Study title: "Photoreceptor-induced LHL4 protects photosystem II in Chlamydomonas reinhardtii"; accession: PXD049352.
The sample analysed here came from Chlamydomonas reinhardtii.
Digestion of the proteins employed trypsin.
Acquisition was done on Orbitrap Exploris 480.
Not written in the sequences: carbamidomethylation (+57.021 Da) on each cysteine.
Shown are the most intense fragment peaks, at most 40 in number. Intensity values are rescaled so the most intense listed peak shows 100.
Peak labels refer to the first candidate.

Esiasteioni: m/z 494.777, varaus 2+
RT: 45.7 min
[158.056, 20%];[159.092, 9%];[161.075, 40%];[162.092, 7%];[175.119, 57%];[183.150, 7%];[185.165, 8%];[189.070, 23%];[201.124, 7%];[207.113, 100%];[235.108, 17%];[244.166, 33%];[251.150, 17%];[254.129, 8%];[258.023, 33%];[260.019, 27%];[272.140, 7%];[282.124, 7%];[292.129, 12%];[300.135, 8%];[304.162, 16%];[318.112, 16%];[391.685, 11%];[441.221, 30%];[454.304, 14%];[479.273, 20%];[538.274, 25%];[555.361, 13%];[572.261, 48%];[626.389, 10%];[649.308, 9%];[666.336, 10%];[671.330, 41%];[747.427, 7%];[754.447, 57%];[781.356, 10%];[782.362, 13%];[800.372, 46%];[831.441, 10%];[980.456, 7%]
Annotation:
y2 +PK	244.166
y4 +PI	454.304
y6 +TA	626.389
y8 +GA	754.447
b2 +SF	235.108
b3 +G	292.129
a2	207.113
Assignment: SFGATAPIPK - 98%
Monoisotopic mass: 987.5389 Da
Explained intensity: 28%
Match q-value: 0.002
Protein's organism: Chlamydomonas reinhardtii
Measured neutral mass: 987.539 Da
Order taken from the database: S1-F2, T5-A6, P7-I8, P9-K10